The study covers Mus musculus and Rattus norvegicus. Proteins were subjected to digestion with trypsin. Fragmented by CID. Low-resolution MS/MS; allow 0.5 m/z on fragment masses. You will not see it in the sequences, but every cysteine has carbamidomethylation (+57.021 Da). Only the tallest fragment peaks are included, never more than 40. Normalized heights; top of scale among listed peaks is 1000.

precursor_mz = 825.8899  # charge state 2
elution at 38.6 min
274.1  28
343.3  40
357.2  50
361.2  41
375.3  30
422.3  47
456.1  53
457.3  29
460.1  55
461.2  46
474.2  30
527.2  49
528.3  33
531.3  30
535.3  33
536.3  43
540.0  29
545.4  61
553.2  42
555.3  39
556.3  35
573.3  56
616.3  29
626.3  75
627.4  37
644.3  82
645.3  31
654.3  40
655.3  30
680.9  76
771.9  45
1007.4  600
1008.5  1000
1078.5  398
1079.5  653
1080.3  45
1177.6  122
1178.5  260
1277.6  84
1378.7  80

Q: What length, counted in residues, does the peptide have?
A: The peptide has 14 residues.

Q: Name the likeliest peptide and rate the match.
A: ICTVVAPQQTMCSR (prob. 0.99)

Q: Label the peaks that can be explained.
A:
ion	m/z
y3	422.3
y4	553.2
y5	654.3
y8	1007.4
y9	1078.5
y9^2+	540.0
y10	1177.6
b2	274.1
b3	375.3
b4	474.2
b5	573.3
b6	644.3
y4-H2O	535.3
y4-NH3	536.3
b3-H2O	357.2
b4-H2O	456.1
b5-H2O	555.3
b6-H2O	626.3
a5	545.4
a6	616.3
b6-H2O isotope	627.4
b6 isotope	645.3